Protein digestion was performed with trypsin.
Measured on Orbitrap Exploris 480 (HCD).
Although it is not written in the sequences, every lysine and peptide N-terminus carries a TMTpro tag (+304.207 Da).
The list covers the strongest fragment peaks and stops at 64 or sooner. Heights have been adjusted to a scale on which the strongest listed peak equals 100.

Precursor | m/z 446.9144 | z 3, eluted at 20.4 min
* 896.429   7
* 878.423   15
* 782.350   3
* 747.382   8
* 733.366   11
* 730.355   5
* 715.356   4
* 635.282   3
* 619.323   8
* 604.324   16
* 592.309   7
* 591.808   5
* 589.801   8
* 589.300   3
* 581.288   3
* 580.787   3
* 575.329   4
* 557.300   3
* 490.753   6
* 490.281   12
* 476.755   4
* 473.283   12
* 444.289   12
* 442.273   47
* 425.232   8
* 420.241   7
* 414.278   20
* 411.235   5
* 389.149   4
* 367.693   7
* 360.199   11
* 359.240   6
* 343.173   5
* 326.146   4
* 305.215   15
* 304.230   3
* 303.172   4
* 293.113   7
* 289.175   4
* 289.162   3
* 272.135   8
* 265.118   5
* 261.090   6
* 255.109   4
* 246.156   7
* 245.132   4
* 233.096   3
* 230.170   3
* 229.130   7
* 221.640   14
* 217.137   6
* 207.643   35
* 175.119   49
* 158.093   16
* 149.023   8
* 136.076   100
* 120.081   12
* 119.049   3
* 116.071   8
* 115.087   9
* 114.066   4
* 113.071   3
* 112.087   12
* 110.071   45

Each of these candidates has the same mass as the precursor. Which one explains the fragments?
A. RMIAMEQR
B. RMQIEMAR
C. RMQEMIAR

Option C. Series b and y, matched ions: 4 for A, 5 for B and 9 for C.

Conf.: 99%
Peak labels:
175.119	y1
246.156	y2
359.240	y3
490.281	y4
619.323	y5
747.382	y6
878.423	y7
425.232	b4(2+)
490.753	b5(2+)
158.093	y1-NH3
229.130	y2-NH3
730.355	y6-NH3
575.329	b2-NH3
389.149	internal-MQE
112.087	Imm-R-NH3
305.215	cleaved tag